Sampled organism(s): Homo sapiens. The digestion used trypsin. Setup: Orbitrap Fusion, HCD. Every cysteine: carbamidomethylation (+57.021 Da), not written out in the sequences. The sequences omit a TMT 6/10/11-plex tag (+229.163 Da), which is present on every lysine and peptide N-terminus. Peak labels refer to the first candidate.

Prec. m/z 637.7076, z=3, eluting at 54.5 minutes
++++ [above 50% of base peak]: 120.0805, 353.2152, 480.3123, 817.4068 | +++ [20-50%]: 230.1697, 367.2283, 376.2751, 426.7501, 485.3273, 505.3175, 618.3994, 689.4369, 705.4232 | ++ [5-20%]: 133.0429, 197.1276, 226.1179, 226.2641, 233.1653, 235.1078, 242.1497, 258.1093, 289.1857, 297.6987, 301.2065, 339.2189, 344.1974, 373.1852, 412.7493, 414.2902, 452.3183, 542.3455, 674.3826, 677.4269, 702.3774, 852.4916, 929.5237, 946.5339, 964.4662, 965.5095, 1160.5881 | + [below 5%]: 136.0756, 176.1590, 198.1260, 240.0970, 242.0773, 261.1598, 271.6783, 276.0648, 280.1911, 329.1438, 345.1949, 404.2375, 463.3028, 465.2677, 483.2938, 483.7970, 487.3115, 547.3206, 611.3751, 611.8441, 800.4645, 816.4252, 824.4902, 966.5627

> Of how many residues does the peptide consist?
The peptide is 12 residues long.

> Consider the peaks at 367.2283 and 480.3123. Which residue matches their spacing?
That is a gap of 113.0840, so it matches leucine or isoleucine (L/I) (residue mass 113.0841).

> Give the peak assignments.
376.2751 [y1 +K], 505.3175 [y2 +E], 618.3994 [y3 +L], 689.4369 [y4 +A], 946.5339 [y6 +QE], 367.2283 [b1 +H], 480.3123 [b2 +I], 289.1857 [b3²⁺ +P], 705.4232 [b4 +Q], 353.2152 [b4²⁺], 852.4916 [b5 +F], 426.7501 [b5²⁺], 483.2938 [b6²⁺ +L], 547.3206 [b7²⁺ +Q], 611.8441 [b8²⁺ +E], 487.3115 [y2-H2O], 800.4645 [y5-H2O], 452.3183 [a2], 677.4269 [a4], 226.1179 [internal-PQ], 233.1653 [internal-FL-CO], 240.0970 [internal-QE-H2O], 242.1497 [internal-LQ], 258.1093 [internal-QE], 261.1598 [internal-FL], 329.1438 [internal-QEA], 373.1852 [internal-PQF], 120.0805 [imm(F)], 230.1697 [tag ion]

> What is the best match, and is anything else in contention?
1. HIPQFLQEALEK - 99%

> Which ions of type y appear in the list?
y1, y2, y3, y4 and y6.

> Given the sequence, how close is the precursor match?
Referenced to the computed m/z of 637.7083, the error is -1.1 ppm.